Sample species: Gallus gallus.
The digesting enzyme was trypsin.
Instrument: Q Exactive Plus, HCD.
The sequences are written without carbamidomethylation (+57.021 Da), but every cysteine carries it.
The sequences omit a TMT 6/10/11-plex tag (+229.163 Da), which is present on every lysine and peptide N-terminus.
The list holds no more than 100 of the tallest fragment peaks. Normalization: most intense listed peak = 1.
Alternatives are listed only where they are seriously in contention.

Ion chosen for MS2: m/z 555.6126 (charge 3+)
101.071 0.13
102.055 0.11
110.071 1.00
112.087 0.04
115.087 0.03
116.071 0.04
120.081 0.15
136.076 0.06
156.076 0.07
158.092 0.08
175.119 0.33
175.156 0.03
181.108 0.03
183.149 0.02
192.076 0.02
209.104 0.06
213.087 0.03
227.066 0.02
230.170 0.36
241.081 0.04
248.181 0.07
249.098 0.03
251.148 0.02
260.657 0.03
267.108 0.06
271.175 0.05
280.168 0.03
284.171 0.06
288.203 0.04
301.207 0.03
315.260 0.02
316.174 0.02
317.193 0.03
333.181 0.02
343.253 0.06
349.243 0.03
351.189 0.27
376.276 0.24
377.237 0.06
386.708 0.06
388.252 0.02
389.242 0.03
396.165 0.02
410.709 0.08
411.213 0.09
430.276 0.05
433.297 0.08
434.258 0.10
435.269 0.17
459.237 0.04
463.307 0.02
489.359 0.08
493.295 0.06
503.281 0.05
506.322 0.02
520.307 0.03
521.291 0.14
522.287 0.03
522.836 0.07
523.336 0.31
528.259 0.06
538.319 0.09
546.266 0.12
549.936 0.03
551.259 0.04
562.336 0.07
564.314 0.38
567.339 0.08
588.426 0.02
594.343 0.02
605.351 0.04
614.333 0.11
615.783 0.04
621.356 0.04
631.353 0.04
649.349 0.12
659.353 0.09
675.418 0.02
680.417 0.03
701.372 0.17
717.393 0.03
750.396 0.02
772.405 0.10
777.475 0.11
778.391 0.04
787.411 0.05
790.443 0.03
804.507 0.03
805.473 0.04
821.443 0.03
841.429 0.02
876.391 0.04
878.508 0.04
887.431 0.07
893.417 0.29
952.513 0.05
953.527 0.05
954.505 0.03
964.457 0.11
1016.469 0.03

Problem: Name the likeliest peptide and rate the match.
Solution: FGSQEDAHEFLR
ID confidence: high

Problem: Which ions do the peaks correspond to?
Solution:
Q immonium: 101.071
E immonium: 102.055
H immonium: 110.071
R-NH3 immonium: 112.087
F immonium: 120.081
y1-NH3: 158.092
y1: 175.119
int(AH-CO): 181.108
int(AH): 209.104
intact tag: 230.170
int(HE-H2O): 249.098
int(HE): 267.108
y2-NH3: 271.175
y2: 288.203
a1: 349.243
y5++: 351.189
b1: 377.237
y6++: 386.708
b2: 434.258
y3: 435.269
a3: 493.295
b3-H2O: 503.281
b3: 521.291
prec-NH3+++: 549.936
b8++: 551.259
y4: 564.314
b9++: 615.783
a4: 621.356
b4: 649.349
y5: 701.372
a5: 750.396
y6: 772.405
b5: 778.391
b6-NH3: 876.391
y7: 887.431
b6: 893.417
b7: 964.457
y8: 1016.469

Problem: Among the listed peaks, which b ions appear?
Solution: b1, b2, b3, b4, b5, b6, b7, b8 and b9.

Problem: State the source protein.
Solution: ubiquitinyl hydrolase 1 (A0A8V1ALD4), residues 205 to 216 (shared; other genes: 1).

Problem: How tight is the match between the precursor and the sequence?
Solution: +0.1 ppm, based on a calculated m/z of 555.6125.

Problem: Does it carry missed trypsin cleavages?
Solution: No site was missed.